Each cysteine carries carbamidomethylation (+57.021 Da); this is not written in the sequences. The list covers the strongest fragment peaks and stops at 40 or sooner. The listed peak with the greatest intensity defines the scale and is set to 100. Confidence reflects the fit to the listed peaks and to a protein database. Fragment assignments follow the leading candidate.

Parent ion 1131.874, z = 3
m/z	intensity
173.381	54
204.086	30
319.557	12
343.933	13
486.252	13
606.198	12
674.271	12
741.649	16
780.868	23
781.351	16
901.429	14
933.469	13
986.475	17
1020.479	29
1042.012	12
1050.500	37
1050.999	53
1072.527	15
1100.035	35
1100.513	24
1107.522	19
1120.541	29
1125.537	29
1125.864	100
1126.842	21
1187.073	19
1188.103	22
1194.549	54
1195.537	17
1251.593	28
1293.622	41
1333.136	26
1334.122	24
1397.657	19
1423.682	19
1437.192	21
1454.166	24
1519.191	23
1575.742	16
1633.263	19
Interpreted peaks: 486.252 is b4; 901.429 is y17(2+); 933.469 is y9; 1020.479 is b8; 1050.500 is b17(2+); 1050.999 is b17(2+) M+1; 1072.527 is y20(2+); 1100.035 is b18(2+); 1107.522 is y11; 1125.537 is precursor-18(3+); 1125.864 is precursor-17(3+); 1187.073 is b20(2+); 1194.549 is y12; 1251.593 is y23(2+); 1293.622 is y13; 1333.136 is y24(2+); 1437.192 is b25(2+); 1454.166 is y26(2+)
Proposed sequence: KDIENQYETQITQIEHEVSSSGQEVQSSAK selected as M+1 - 60%; or KDIENQ[Deamidated]YETQITQIEHEVSSSGQEVQSSAK - 15%; or KDIEN[Deamidated]QYETQITQIEHEVSSSGQEVQSSAK - 15%
Protein match: Keratin, type I cytoskeletal 9 (KRT9, P35527) | Residues: 339-368 | Taxon: Homo sapiens

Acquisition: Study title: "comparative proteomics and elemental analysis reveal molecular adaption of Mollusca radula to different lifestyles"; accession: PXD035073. Origin (species): Acyrthosiphon pisum. Recorded for this sample: material: radula. The protease here was trypsin. How were the spectra acquired? On LTQ Orbitrap Velos, using HCD.